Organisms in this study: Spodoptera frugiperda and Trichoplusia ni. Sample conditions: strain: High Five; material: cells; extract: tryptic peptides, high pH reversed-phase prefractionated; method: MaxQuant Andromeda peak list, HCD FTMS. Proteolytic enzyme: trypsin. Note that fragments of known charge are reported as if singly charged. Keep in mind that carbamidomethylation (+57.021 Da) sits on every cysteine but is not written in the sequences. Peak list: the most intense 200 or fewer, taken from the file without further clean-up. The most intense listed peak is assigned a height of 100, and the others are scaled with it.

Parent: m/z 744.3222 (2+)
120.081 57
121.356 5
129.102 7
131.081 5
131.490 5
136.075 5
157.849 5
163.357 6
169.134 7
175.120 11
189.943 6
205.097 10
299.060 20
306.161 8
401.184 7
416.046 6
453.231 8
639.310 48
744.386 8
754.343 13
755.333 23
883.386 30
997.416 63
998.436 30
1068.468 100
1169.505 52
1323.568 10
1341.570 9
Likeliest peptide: FGNTANEDWFMR
ID confidence: confident
Elemental formula: C66H90N18O20S
Calculated monoisotopic mass: 1486.6299 Da
Error: -0.1 ppm
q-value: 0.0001
Taxon: Trichoplusia ni
Measured neutral mass: 1486.630 Da
Order not shown by the fragments: F1-G2
Explained peaks: imm F = 120.081; y1 = 175.120; b2 = 205.097; y2 = 306.161; y3 = 453.231; y4 = 639.310; y5 = 754.343; y6 = 883.386; y7 = 997.416; y8 = 1068.468; y9 = 1169.505; y11-NH3 = 1323.568